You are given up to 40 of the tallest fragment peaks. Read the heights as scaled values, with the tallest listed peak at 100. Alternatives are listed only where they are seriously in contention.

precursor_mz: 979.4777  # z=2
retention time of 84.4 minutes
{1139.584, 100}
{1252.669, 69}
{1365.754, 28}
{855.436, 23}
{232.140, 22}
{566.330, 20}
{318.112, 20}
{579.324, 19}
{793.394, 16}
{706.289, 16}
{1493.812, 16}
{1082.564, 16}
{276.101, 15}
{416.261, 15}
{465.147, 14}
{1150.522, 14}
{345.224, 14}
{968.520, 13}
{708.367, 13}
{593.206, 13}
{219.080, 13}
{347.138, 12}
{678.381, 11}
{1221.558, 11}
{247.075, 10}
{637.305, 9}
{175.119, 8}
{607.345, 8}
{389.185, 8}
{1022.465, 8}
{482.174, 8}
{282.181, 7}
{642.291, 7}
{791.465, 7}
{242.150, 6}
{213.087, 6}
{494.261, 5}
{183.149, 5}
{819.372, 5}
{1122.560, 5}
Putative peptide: DMAM[+15.9949]QLLGNLFEYALGR
Posterior probability: 99%
Elemental formula: C86H136N22O26S2
Calculated mass: 1956.9438 Da
Mass error: -1.5 ppm
Matched intensity: 79%
Cleavages seen: 15 of 16
Source protein: Threonine synthase (thrC, Q0K9F9)
Position in protein: 125-141
Organism: Cupriavidus necator
Residues whose order the peaks leave open: D1-M2
Marked peaks: 175.12 -> y1 | 232.14 -> y2 | 345.22 -> y3 | 416.26 -> y4 | 579.32 -> y5 | 708.37 -> y6 | 855.44 -> y7 | 968.52 -> y8 | 1082.56 -> y9 | 1139.58 -> y10 | 1252.67 -> y11 | 1365.75 -> y12 | 1493.81 -> y13 | 247.08 -> b2 | 318.11 -> b3 | 465.15 -> b4 | 593.21 -> b5 | 706.29 -> b6 | 819.37 -> b7 | 1122.56 -> y10-NH3 | 642.29 -> b6-CH4SO | 219.08 -> a2 | 242.15 -> QL internal | 276.10 -> M[+15.9949]Q internal | 347.14 -> AM[+15.9949]Q internal | 389.19 -> M[+15.9949]QL internal

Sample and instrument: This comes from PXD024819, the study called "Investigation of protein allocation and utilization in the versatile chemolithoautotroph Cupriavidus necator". Origin (species): Cupriavidus necator H16. Conditions of this sample: strain: H16 (DSM 428); genome: GCA_000009285.2; material: whole cells; setting: chemostat steady state; medium: minimal medium, ammonium limitation (fructose carbon source); dilution rate: 0.20 per hour. Proteolysis: trypsin. Instrument: Q Exactive HF (fragmentation by HCD).